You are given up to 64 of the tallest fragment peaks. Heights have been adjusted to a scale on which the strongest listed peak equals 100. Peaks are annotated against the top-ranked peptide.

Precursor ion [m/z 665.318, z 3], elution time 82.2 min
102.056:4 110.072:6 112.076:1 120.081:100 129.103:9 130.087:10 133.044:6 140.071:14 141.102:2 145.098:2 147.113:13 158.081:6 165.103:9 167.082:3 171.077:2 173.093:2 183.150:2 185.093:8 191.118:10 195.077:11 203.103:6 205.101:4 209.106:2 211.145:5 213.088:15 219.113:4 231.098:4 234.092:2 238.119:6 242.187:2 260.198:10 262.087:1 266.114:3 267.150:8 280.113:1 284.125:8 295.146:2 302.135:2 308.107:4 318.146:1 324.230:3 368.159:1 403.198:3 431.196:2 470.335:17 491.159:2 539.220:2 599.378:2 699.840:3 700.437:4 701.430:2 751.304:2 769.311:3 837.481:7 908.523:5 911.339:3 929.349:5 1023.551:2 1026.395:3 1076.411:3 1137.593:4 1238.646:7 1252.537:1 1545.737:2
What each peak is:
a1: 102.056
Imm-H: 110.072
Imm-F: 120.081
y1-H2O: 129.103
y1-NH3: 130.087
Imm-C(cam): 133.044
int. TA-CO: 145.098
y1: 147.113
int. TA: 173.093
int. PL-CO: 183.150
int. AF-CO: 191.118
a2: 203.103
int. AH: 209.106
int. PL: 211.145
b2-H2O: 213.088
int. AF: 219.113
b2: 231.098
int. C[Carbamidomethyl]T-CO: 234.092
y2-H2O: 242.187
y2: 260.198
int. C[Carbamidomethyl]T: 262.087
int. FF-CO: 267.150
int. FC[Carbamidomethyl]-CO: 280.113
b3-H2O: 284.125
int. FF: 295.146
b3: 302.135
int. FC[Carbamidomethyl]: 308.107
int. PLL: 324.230
int. HTE: 368.159
b4-H2O: 431.196
y4: 470.335
int. C[Carbamidomethyl]TND: 491.159
y5: 599.378
y12^2+: 699.840
y7: 837.481
y8: 908.523
y9: 1023.551
y10: 1137.593
y11: 1238.646
y13: 1545.737
Match: ETAFFC[Carbamidomethyl]TNDAHTEPLLK - very high, 99%
PTMs: carbamidomethylation on C6
Matched intensity: 75%
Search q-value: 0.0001
Protein match: DUF3798 domain-containing protein (HMPREF9195_00036, A0AA87NW78)
Neutral mass: 1992.932 Da
Order taken from the database: E1-T2, H11-T12, P14-L15

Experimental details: Sample details: organism: Treponema sp. T19; material: cell pellet. Peptides were produced with trypsin as the protease. Analysis was carried out on Q Exactive.